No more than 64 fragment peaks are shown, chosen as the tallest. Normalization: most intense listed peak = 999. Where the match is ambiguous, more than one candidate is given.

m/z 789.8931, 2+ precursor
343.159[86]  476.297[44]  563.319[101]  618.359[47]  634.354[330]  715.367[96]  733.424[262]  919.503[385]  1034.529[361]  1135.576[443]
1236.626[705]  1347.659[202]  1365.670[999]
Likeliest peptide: NVETTDWVASSLTR
Probability correct: 99%
Not ruled out: none close
Formula: C67H107N19O25; Intensity explained: 95%; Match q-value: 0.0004; Taxon: Arabidopsis thaliana; Residues whose order the peaks leave open: N1-V2, S10-R14
What each peak is: 1365.670 y12, 1236.626 y11, 1135.576 y10, 919.503 y8, 1034.529 y9, 634.354 y6, 733.424 y7, 1347.659 y12-H2O, 563.319 y5, 343.159 b3

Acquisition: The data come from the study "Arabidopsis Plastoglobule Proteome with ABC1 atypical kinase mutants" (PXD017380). Sample source (organism): Arabidopsis thaliana. Recorded for this sample: strain: Col-0; time: 2.5 weeks growth; medium: soil, 16 hour photoperiod. The protease here was trypsin. What were the spectra measured on? Q Exactive.